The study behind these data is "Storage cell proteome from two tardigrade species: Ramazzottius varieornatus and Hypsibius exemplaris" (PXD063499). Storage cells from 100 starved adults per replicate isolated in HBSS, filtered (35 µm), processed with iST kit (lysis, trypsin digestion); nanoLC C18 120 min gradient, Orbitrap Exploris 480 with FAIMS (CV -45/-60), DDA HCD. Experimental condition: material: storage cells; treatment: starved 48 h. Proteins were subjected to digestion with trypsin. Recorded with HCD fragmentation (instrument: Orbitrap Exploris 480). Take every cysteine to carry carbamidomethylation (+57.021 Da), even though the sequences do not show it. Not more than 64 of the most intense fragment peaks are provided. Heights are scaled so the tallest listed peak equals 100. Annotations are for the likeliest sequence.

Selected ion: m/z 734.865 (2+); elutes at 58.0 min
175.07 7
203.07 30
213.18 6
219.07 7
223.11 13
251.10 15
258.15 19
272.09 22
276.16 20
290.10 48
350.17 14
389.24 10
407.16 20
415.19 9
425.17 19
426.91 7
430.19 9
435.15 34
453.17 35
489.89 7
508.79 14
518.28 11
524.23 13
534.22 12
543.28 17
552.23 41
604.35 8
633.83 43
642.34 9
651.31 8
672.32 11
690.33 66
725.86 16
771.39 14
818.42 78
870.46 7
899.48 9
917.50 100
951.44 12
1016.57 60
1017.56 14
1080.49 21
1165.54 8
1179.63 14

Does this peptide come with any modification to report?
The answer is no.

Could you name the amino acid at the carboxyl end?
That is lysine (K).

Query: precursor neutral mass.
From (m/z − 1.00728) × 2 we get 1467.715 Da.

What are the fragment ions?
917.50 -> y(8), 818.42 -> y(7), 690.33 -> y(6), 1016.57 -> y(9), 290.10 -> b(3), 633.83 -> y(11)++, 552.23 -> b(5), 453.17 -> b(4), 435.15 -> b(4)-H2O, 203.07 -> b(2), 272.09 -> b(3)-H2O, 1080.49 -> b(10), 276.16 -> y(2), 258.15 -> y(2)-H2O, 425.17 -> a(4), 725.86 -> prec-H2O++, 251.10 -> int. SY, 508.79 -> y(9)++, 350.17 -> int. SYV, 1179.63 -> y(10), 524.23 -> a(5), 223.11 -> int. SY-CO, 951.44 -> b(9), 534.22 -> b(5)-H2O, 518.28 -> y(4), 672.32 -> y(6)-H2O, 389.24 -> y(3), 430.19 -> int. KGDE, 415.19 -> int. GDEL, 899.48 -> y(8)-H2O, 651.31 -> b(6), 175.07 -> a(2)

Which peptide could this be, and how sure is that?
{"SDSYVVKGDELEK": "99%"}

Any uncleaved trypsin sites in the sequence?
1, on the C-terminal side of K7.

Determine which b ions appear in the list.
b2, b3, b4, b5, b6, b9 and b10.